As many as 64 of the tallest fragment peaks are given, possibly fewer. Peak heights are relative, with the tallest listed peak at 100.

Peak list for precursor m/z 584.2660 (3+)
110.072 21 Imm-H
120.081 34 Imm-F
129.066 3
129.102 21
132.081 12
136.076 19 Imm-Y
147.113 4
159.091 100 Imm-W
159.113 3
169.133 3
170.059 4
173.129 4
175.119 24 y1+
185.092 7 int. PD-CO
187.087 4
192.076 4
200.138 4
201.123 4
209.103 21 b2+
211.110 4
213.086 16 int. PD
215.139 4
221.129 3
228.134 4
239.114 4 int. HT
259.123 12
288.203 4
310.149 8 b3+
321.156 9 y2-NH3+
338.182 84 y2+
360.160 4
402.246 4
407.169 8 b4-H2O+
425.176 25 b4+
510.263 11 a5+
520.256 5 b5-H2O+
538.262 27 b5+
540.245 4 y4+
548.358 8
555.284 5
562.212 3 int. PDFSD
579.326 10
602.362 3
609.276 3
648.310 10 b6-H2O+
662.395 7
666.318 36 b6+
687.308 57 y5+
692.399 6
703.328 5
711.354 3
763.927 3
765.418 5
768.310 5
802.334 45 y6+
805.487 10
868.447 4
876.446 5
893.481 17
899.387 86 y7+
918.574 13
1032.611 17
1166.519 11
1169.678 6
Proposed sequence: AHTDIQWPDFSDYR
Match confidence: 99%
Mods: none | Chemical formula: C79H107N21O25 | Error: +0.8 ppm | Neutral mass: 1749.776 Da | Termini: one end was not made by the enzyme | Order taken from the database: A1-H2, S11-D12

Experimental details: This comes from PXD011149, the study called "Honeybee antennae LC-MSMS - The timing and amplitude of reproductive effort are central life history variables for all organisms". Organism: Apis mellifera. Proteolysis was carried out with trypsin. Spectra from Q Exactive.